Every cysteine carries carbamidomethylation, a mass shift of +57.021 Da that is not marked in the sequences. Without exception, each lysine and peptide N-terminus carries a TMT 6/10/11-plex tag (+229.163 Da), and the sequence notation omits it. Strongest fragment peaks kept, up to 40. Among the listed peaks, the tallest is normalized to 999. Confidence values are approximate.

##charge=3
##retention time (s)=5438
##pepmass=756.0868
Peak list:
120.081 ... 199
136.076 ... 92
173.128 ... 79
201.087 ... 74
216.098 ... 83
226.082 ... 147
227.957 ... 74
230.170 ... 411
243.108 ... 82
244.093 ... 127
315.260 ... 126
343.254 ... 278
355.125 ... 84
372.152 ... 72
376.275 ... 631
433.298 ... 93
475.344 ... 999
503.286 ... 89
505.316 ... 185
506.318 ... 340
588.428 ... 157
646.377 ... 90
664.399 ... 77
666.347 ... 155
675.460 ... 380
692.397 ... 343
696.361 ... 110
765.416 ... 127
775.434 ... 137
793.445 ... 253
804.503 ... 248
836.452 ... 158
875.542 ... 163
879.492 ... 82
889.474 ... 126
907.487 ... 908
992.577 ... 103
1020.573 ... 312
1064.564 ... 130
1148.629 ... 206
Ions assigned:
ion	m/z
y1 +K	376.28
y2 +V	475.34
y3 +I	588.43
y4 +S	675.46
y5 +E	804.50
y6 +A	875.54
b1 +I	343.25
b2 +Y	506.32
b3 +W	692.40
b4 +T	793.45
b5 +N	907.49
b6 +I	1020.57
b7 +Q	1148.63
b4-H2O	775.43
b5-H2O	889.47
a1	315.26
a3	664.40
a5	879.49
a6	992.58
int(EA)	201.09
int(TN)	216.10
int(NE-H2O)	226.08
int(QN)	243.11
int(NE)	244.09
int(QNE)	372.15
imm(Y)	136.08
whole tag	230.17
Peptide call: IYWTNIQNEAESIVK, near certain, 99%
Elemental formula: C98[13C]8H166N22[15N]2O30
Precursor mass error: -1.1 ppm
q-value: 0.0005
Observed mass: 2265.239 Da
Cleavage: one end was not made by the enzyme
Order not shown by the fragments: N8-E9

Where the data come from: The sample analysed here came from Drosophila melanogaster. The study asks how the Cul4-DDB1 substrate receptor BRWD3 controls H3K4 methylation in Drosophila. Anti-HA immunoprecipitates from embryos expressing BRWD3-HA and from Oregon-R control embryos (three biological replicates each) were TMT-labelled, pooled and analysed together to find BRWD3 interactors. Sample conditions: material: embryos; time: 18-24 h after egg laying; extract: anti-HA immunoprecipitation; mixed conditions: BRWD3-HA IP and Oregon-R control IP, 3 replicates each. Protease for the digest: trypsin. Setup: Orbitrap Fusion, HCD.